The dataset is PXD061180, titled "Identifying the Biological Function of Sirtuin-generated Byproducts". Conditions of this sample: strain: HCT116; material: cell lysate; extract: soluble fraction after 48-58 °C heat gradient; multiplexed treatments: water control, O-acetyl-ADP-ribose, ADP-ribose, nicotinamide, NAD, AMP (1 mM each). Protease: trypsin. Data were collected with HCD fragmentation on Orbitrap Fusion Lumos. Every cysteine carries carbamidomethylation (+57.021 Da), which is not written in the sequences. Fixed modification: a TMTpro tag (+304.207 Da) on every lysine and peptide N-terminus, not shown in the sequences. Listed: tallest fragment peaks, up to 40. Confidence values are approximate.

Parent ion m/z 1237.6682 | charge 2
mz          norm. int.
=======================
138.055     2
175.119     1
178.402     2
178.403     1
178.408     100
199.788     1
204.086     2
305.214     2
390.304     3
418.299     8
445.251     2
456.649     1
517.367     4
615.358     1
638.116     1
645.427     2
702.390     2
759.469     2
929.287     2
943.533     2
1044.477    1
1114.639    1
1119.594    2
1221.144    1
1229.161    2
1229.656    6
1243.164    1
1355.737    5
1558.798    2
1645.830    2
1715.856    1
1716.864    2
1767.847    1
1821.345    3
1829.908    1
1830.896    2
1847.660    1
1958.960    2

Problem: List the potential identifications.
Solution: IVQNASSDNQGIQLSAVQAAR [near certain]

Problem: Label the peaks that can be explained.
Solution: 418.299 b1; 1229.656 p-NH3^2 isotope; 1355.737 y13; 517.367 b2; 390.304 a1; 645.427 b3; 1830.896 y18 isotope; 1229.161 p-NH3^2; 759.469 b4; 702.390 y7; 305.214 whole tag; 1119.594 b8; 943.533 y9; 445.251 y4; 1829.908 y18; 1715.856 y17; 175.119 y1; 615.358 y6

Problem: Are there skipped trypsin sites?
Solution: The peptide contains none.

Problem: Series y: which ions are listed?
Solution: y1, y4, y6, y7, y9, y13, y17 and y18.